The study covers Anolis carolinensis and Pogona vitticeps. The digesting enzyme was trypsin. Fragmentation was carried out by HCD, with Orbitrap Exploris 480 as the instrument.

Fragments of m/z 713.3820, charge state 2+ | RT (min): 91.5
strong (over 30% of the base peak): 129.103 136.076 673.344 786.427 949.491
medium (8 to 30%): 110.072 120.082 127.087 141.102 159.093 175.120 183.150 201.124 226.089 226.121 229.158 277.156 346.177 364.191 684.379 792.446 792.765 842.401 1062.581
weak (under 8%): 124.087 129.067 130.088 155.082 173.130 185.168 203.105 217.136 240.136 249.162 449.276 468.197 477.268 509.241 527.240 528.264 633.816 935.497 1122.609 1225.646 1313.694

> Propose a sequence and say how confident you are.
ISYLYLPGAWSR
Assignment confidence: 99%

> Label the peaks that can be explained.
m/z 175.12: y1
m/z 673.34: y6
m/z 786.43: y7
m/z 949.49: y8
m/z 1062.58: y9
m/z 1225.65: y10
m/z 201.12: b2
m/z 364.19: b3
m/z 477.27: b4
m/z 346.18: b3-H2O
m/z 173.13: a2
m/z 449.28: a4
m/z 127.09: internal-PG-CO
m/z 129.07: internal-GA
m/z 155.08: internal-PG
m/z 226.12: internal-PGA
m/z 249.16: internal-YL-CO
m/z 277.16: internal-YL
m/z 136.08: Imm-Y
m/z 159.09: Imm-W

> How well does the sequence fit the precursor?
Referenced to the computed m/z of 713.3799, the error is +3.0 ppm.

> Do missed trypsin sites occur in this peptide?
None.

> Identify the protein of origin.
Papilin isoform X1 (PAPLN, A0A6J0UYU1, Pogona vitticeps), residues 367 to 378.